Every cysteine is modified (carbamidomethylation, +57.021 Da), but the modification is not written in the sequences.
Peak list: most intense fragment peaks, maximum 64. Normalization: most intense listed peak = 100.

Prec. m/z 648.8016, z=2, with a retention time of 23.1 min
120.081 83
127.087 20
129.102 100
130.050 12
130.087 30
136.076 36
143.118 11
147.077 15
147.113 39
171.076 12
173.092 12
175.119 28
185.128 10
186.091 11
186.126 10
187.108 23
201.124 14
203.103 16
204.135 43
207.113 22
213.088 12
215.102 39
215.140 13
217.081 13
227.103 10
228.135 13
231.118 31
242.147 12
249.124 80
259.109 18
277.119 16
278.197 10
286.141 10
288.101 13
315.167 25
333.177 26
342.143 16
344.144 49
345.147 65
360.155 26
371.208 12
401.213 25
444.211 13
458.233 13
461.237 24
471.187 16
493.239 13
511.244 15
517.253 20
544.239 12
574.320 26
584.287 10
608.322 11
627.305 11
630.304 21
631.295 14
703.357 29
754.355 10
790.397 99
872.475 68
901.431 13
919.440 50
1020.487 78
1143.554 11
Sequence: EFTESQ(deam)LQEGK (prob. 0.99)
Chemical formula: C55H85N13O23
Mass error: +0.4 ppm
Matched intensity: 53%
Bonds covered: 10 of 10
Precursor neutral mass: 1295.589 Da
Marked peaks:
120.081 83 immonium F
127.087 20 n/a
129.102 100 y1-H2O
130.050 12 n/a
130.087 30 y1-NH3
136.076 36 n/a
143.118 11 n/a
147.077 15 n/a
147.113 39 y1
171.076 12 n/a
173.092 12 n/a
175.119 28 n/a
185.128 10 n/a
186.091 11 n/a
186.126 10 y2-H2O
187.108 23 y2-NH3
201.124 14 n/a
203.103 16 n/a
204.135 43 y2
207.113 22 n/a
213.088 12 n/a
215.102 39 n/a
215.140 13 n/a
217.081 13 internal ES
227.103 10 n/a
228.135 13 n/a
231.118 31 n/a
242.147 12 n/a
249.124 80 a2
259.109 18 b2-H2O
277.119 16 b2
278.197 10 n/a
286.141 10 n/a
288.101 13 n/a
315.167 25 y3-H2O
333.177 26 y3
342.143 16 n/a
344.144 49 n/a
345.147 65 n/a
360.155 26 b3-H2O
371.208 12 n/a
401.213 25 n/a
444.211 13 y4-NH3
458.233 13 n/a
461.237 24 y4
471.187 16 n/a
493.239 13 n/a
511.244 15 n/a
517.253 20 n/a
544.239 12 n/a
574.320 26 y5
584.287 10 y10++
608.322 11 n/a
627.305 11 n/a
630.304 21 n/a
631.295 14 n/a
703.357 29 y6
754.355 10 n/a
790.397 99 y7
872.475 68 n/a
901.431 13 y8-H2O
919.440 50 y8
1020.487 78 y9
1143.554 11 n/a

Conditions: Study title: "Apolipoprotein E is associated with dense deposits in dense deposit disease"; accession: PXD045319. Species sampled: Homo sapiens. Sample conditions: material: laser-microdissected glomeruli (FFPE kidney biopsy). The protease here was trypsin.